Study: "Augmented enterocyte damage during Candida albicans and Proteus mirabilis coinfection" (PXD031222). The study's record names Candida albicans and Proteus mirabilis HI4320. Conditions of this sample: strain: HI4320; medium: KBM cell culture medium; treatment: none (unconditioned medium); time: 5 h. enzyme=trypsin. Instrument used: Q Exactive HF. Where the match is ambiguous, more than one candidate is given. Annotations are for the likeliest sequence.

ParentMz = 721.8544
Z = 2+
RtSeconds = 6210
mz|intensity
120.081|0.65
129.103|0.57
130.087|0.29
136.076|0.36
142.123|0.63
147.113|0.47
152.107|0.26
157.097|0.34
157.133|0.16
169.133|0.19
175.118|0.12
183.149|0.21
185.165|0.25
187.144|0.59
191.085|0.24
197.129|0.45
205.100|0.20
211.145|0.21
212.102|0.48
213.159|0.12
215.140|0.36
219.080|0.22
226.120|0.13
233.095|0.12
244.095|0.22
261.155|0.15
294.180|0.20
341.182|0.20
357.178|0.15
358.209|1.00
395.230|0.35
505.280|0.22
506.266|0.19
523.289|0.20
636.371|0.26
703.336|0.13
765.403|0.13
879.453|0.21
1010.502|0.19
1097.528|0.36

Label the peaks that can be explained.
147.113 = y1; 294.180 = y2; 395.230 = y3; 523.289 = y4; 636.371 = y5; 765.403 = y6; 879.453 = y7; 1010.502 = y8; 1097.528 = y9; 215.140 = b2; 129.103 = y1-H2O; 130.087 = y1-NH3; 505.280 = y4-H2O; 506.266 = y4-NH3; 197.129 = b2-H2O; 187.144 = a2; 191.085 = internal-MS-CO; 205.100 = internal-TM-CO; 219.080 = internal-MS; 233.095 = internal-TM; 357.178 = internal-NEL; 120.081 = immonium F

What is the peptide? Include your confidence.
LTMSMNELQTFK [high]

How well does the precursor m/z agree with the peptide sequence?
The expected m/z is 721.8545, making the error -0.2 ppm.

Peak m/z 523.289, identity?
m/z: 523.289 | Ion: y4 | Description: the last 4 residues (QTFK), charge 1+

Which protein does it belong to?
DNA topoisomerase 4 subunit A (parC, B4F2J2, Proteus mirabilis), residues 949 to 960.

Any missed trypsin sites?
Zero missed sites.